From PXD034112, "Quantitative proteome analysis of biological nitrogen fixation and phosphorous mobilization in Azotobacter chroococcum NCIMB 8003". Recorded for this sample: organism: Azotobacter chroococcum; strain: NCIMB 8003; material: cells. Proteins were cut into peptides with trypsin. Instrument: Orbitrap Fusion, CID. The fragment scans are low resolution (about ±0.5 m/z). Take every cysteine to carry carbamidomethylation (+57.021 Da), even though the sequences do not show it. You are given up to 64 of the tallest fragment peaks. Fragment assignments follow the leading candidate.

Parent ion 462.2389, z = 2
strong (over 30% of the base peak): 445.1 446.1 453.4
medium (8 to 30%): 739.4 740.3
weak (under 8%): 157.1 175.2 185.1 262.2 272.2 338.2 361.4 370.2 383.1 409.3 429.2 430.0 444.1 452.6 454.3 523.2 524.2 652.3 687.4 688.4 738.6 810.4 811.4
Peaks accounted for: y2 +YR (338.2), y3 +A (409.3), y4 +N (523.2), y6 +SE (739.4), y6^2+ (370.2), y7 +A (810.4), b2 +LA (185.1), b3 +S (272.2), y6-H2O^2+ (361.4), prec-H2O^2+ (453.4), y6 M+1 (740.3), y7 M+1 (811.4)
Possible sequences:
1. LASENAYR (0.99)
Modified residues: none; Elemental formula: C39H62N12O14; Calculated mass: 922.4508 Da; Cleavages seen: 6 of 7; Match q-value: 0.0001; Measured neutral mass: 922.463 Da; Order taken from the database: Y7-R8